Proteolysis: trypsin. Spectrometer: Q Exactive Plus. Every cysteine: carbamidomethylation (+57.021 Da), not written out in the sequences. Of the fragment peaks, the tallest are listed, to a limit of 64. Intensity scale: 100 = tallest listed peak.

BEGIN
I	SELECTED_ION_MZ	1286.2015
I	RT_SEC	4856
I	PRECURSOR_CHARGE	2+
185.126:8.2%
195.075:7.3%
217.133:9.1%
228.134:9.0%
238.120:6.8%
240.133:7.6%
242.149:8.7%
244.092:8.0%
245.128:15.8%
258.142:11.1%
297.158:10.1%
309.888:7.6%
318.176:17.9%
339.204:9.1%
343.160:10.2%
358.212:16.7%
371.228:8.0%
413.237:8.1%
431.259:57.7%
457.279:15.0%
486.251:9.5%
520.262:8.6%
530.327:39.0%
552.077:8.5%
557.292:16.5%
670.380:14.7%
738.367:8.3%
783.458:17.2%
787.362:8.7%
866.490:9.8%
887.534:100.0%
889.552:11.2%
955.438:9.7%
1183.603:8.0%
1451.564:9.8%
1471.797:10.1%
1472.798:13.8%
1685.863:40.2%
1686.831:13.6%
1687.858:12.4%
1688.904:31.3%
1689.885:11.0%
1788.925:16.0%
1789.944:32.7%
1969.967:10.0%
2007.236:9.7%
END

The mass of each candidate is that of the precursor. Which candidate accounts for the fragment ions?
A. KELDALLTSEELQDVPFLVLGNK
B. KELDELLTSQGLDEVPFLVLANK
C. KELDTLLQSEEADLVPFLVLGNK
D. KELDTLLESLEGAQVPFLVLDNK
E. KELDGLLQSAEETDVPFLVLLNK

A, that is, KELDALLTSEELQDVPFLVLGNK.

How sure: 99%
Peak identities: 318.176 [y3], 431.259 [y4], 530.327 [y5], 887.534 [y8], 1471.797 [y13], 1687.858 [y15], 1788.925 [y16], 258.142 [b2], 371.228 [b3], 486.251 [b4], 557.292 [b5], 670.380 [b6], 783.458 [b7], 240.133 [b2-H2O], 866.490 [b8-H2O], 185.126 [internal-AL], 217.133 [internal-PF-CO], 242.149 [internal-LQ], 244.092 [internal-QD], 245.128 [internal-PF], 343.160 [internal-QDV], 358.212 [internal-PFL], 413.237 [internal-LDAL], 457.279 [internal-VPFL], 1472.798 [y13 M+1]